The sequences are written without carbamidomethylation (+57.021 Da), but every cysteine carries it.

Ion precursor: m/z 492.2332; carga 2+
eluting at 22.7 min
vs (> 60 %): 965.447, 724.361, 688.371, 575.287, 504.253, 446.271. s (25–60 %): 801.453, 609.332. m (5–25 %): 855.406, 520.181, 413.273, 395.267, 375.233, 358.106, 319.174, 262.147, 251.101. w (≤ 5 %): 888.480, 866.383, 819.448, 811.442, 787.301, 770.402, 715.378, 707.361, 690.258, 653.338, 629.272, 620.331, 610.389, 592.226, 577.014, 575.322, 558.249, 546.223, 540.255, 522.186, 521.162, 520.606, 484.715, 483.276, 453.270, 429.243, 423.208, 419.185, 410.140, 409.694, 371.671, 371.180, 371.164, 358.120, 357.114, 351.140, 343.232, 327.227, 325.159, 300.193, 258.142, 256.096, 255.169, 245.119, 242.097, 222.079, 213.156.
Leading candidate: QMDYALSR (confidence 99%)
Modified residues: none; Molecular formula: C41H66N12O14S; Theoretical neutral mass: 982.4542 Da; Error: -2.4 ppm; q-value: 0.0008; Protein: Tas protein (CCNA_03777, A0A0H3CEA3); Protein positions: 35-42; Species: Caulobacter vibrioides; Neutral mass: 982.452 Da; Residues whose order the peaks leave open: S7-R8
Peak annotations:
- 242.10: b2-H2O
- 262.15: y2
- 358.11: b3-NH3
- 375.23: y3
- 429.24: y4-NH3
- 446.27: y4
- 520.18: b4-H2O
- 521.16: b4-NH3
- 609.33: y5
- 724.36: y6
- 855.41: y7

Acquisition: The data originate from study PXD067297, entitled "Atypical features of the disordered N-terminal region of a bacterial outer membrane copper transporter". This sample is of Caulobacter vibrioides NA1000 origin. Proteolytic enzyme: trypsin. What were the spectra measured on? timsTOF Pro.